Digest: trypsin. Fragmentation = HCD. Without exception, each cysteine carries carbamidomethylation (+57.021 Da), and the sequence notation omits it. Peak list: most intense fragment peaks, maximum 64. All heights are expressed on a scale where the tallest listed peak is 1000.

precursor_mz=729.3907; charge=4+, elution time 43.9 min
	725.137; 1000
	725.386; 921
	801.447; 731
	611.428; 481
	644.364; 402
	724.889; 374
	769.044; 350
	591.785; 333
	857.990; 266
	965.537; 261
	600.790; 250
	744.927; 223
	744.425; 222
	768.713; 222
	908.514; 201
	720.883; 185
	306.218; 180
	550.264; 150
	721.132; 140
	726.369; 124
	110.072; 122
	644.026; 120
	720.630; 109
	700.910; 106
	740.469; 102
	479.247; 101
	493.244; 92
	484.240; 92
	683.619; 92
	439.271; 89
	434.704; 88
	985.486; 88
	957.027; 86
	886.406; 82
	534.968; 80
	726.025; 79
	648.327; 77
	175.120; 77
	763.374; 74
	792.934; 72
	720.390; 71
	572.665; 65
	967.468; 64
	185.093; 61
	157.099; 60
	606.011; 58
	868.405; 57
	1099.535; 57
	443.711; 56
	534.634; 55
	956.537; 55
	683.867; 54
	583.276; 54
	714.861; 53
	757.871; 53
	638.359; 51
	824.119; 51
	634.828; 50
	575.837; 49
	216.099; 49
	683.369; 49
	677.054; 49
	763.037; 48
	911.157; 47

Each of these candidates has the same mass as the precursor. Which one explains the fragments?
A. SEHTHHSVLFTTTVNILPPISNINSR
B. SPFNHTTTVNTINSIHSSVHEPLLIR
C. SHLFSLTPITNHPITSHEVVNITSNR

Answer: B

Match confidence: 99%
Peak labels:
ion	m/z
parent-NH3++++	725.137
parent-NH3++++ isotope	725.386
y14++	801.447
y5	611.428
y11++	644.364
parent-H2O++++	724.889
b21+++ isotope	769.044
b11-H2O++	591.785
y15++	857.990
y17++	965.537
b11++	600.790
y13++ isotope	744.927
y13++	744.425
b21+++	768.713
y16++	908.514
y5++	306.218
b10++	550.264
imm(H)	110.072
y17+++	644.026
y12++	700.910
y6	740.469
b9++	493.244
b9-H2O++	484.240
y24++++ isotope	683.619
y7++	439.271
b8-H2O++	434.704
b9	985.486
y17-NH3++	957.027
b8	886.406
y14+++ isotope	534.968
b12-H2O++	648.327
y1	175.120
y14-NH3++	792.934
b9-H2O	967.468
b2	185.093
a2	157.099
y16+++	606.011
b8-H2O	868.405
b8++	443.711
y14+++	534.634
y17-H2O++	956.537
y24++++ 2nd isotope	683.867
b14++	757.871
y10++	575.837
internal NT	216.099
y24++++	683.369
y18+++	677.054